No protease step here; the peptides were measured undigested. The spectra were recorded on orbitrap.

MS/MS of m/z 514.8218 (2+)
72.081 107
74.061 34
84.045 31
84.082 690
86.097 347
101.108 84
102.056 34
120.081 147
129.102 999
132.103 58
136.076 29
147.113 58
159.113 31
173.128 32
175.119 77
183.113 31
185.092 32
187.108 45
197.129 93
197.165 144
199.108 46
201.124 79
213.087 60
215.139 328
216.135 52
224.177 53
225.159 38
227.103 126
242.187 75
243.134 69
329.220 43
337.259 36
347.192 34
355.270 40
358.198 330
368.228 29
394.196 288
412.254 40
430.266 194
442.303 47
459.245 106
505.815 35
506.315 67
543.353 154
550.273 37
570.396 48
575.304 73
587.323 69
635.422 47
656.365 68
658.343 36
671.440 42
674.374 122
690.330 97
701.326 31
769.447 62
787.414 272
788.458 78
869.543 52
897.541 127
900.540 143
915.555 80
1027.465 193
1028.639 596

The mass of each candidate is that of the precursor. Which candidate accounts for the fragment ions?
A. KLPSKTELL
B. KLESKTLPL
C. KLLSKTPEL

Final answer: C, KLLSKTPEL. The matched b and y ions number 4 for A, 4 for B and 11 for C.

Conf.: 99%
Identified fragments: 84.082 is K-NH3 immonium; 1028.639 is precursor; 86.097 is L/I immonium; 358.198 is y3; 430.266 is int. LSKT; 900.540 is y8; 897.541 is b8; 674.374 is y6; 459.245 is y4; 101.108 is a1; 242.187 is b2; 243.134 is y2-H2O; 656.365 is y6-H2O; 769.447 is y7-H2O; 132.103 is y1; 224.177 is b2-H2O; 869.543 is a8; 570.396 is b5; 442.303 is b4; 329.220 is int. LSK; 671.440 is b6; 355.270 is b3; 225.159 is b2-NH3; 337.259 is b3-H2O; 505.815 is precursor-H2O^2; 102.056 is E immonium; 74.061 is T immonium; 84.045 is E-H2O immonium